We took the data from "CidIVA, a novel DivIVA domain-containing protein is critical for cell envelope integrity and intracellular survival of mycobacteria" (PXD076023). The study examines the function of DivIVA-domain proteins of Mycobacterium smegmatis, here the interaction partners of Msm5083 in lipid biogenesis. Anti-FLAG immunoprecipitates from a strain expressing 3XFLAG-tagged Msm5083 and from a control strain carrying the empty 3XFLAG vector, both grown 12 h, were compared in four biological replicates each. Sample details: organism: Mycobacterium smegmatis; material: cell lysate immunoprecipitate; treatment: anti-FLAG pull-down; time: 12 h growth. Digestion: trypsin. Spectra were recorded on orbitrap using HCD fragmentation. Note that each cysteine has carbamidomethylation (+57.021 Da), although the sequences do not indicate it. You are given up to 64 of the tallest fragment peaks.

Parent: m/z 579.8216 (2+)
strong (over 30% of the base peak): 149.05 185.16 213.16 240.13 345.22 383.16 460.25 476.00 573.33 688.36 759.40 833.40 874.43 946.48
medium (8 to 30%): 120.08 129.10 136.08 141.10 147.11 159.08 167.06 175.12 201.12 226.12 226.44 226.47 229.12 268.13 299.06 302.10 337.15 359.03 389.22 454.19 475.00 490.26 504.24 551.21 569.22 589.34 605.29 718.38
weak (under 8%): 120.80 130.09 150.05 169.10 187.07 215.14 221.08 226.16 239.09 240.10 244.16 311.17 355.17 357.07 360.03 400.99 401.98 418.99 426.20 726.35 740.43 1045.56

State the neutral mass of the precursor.
It is 1157.629 Da, since (m/z − 1.00728) × 2 gives that value.

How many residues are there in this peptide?
11 amino acid residues.

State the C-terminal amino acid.
It is lysine (K).

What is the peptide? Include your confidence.
IVLDLTDGQGK (prob. 99%)

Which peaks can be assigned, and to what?
129.10 y1-H2O, 130.09 y1-NH3, 147.11 y1, 185.16 a2, 213.16 b2, 389.22 y4, 504.24 y5, 605.29 y6, 718.38 y7, 833.40 y8, 946.48 y9, 1045.56 y10